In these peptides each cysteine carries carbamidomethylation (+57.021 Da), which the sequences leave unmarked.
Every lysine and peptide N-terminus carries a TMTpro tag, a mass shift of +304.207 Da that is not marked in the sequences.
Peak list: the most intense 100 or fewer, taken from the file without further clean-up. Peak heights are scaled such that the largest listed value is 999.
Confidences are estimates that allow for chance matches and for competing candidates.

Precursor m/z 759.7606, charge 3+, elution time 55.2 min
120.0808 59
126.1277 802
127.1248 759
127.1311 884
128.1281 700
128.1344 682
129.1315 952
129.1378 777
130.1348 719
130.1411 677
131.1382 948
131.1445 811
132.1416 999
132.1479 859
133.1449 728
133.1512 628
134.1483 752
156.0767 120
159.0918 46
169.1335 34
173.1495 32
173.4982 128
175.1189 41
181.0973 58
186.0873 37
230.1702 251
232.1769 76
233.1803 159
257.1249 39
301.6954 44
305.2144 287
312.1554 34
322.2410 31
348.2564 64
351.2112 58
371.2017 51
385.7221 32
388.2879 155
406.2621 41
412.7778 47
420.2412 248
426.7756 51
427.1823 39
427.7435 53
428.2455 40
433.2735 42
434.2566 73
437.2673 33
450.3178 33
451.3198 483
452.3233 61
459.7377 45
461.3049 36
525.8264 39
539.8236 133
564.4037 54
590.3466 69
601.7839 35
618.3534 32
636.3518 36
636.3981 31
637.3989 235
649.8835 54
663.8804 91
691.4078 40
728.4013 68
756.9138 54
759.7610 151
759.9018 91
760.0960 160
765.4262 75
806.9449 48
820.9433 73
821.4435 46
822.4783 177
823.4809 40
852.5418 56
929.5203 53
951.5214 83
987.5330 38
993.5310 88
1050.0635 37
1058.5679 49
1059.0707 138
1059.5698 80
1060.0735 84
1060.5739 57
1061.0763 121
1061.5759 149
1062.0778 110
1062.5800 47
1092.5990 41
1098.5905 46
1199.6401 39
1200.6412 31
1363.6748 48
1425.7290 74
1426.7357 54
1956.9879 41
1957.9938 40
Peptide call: DKPETFEGQWK - near certain
Formula: C86[13C]21H164N18[15N]6O29
Theoretical neutral mass: 2276.2623 Da
Error: -1.0 ppm
Backbone bonds with an ion: 9 of 10
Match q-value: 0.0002
Taxon: Rattus norvegicus
Observed mass: 2276.260 Da
Fragment assignments:
m/z 120.08: imm(F)
m/z 126.13: tag reporter
m/z 127.12: tag reporter
m/z 127.13: tag reporter
m/z 128.13: tag reporter
m/z 128.13: tag reporter
m/z 129.13: tag reporter
m/z 129.14: tag reporter
m/z 130.13: tag reporter
m/z 130.14: tag reporter
m/z 131.14: tag reporter
m/z 131.14: tag reporter
m/z 132.14: tag reporter
m/z 132.15: tag reporter
m/z 133.14: tag reporter
m/z 133.15: tag reporter
m/z 134.15: tag reporter
m/z 159.09: imm(W)
m/z 305.21: intact tag
m/z 420.24: b1
m/z 426.78: b2++
m/z 451.32: y1
m/z 452.32: y1 M+1
m/z 539.82: b4++
m/z 590.35: b5++
m/z 637.40: y2
m/z 663.88: b6++
m/z 728.40: b7++
m/z 756.91: b8++
m/z 759.76: p+++
m/z 760.10: p+++ M+1
m/z 820.94: b9++
m/z 821.44: b9++ M+1
m/z 822.48: y4
m/z 823.48: y4 M+1
m/z 852.54: b2
m/z 929.52: y10++
m/z 951.52: y5
m/z 1098.59: y6
m/z 1199.64: y7
m/z 1200.64: y7 M+1
m/z 1425.73: y9
m/z 1426.74: y9 M+1

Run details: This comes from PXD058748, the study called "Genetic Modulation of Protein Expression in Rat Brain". The sample analysed here came from Rattus norvegicus. Sample conditions: material: whole brain. Enzyme: trypsin. Recorded with HCD fragmentation (instrument: Orbitrap Fusion).